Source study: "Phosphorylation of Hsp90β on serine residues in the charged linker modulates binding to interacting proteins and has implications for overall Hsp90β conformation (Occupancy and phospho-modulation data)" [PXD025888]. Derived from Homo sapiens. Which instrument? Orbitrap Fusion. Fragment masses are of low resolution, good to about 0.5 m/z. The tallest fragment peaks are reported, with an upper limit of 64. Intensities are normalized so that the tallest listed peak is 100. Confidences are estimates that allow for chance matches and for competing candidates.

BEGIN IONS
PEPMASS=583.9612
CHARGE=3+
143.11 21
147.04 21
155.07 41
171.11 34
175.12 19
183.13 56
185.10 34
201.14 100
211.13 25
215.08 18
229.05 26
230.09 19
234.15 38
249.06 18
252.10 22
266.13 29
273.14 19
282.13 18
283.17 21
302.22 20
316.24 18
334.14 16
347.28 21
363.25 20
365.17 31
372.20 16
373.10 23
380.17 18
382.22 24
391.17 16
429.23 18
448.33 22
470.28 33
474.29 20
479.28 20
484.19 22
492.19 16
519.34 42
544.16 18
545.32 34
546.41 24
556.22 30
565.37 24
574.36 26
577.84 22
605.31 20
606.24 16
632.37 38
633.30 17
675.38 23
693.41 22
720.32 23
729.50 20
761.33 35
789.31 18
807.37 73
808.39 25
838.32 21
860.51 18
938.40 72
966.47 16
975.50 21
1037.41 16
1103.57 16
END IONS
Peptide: IGSC(+57.02)TQQDVELHVQK(+8.01) [0.99]
Chemical formula: C66[13C]6H120N20[15N]2O26S; Monoisotopic mass: 1748.8607 Da; Error: +0.6 ppm; Bonds covered: 10 of 14; Protein's organism: Homo sapiens; Measured neutral mass: 1748.862 Da
Marked peaks: a2 = 143.11; y1 = 155.07; b2 = 171.11; y2-NH3 = 266.13; y2 = 283.17; y3-NH3 = 365.17; y3 = 382.22; y4 = 519.34; y5 = 632.37; y5 isotope = 633.30; y6 = 761.33; b14-H2O^2 = 789.31; y7 = 860.51; y8 = 975.50; y9 = 1103.57